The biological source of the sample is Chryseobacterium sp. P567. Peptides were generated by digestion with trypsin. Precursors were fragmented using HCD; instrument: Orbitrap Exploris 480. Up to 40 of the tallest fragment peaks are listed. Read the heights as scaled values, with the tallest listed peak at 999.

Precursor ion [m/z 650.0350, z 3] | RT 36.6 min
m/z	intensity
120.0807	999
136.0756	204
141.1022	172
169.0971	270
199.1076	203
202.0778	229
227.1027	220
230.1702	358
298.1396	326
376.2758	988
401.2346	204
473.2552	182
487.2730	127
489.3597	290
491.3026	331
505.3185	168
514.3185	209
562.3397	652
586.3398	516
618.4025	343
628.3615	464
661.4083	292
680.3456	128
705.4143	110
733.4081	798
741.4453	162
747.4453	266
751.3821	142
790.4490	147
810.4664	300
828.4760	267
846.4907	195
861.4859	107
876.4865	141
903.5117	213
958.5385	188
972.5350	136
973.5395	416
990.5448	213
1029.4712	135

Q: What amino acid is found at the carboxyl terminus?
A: Lysine (K).

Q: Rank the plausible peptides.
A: (tmt)-DGALFIGSPAEVADK(tmt) (fairly high, 90%)

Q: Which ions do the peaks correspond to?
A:
* 376.28 = y1
* 491.30 = y2
* 562.34 = y3
* 661.41 = y4
* 790.45 = y5
* 861.49 = y6
* 958.54 = y7
* 473.26 = b3
* 586.34 = b4
* 733.41 = b5
* 846.49 = b6
* 903.51 = b7
* 990.54 = b8
* 828.48 = b6-H2O
* 972.54 = b8-H2O
* 705.41 = a5
* 141.10 = int PA-CO
* 169.10 = int PA
* 298.14 = int PAE
* 120.08 = F immonium
* 230.17 = tag ion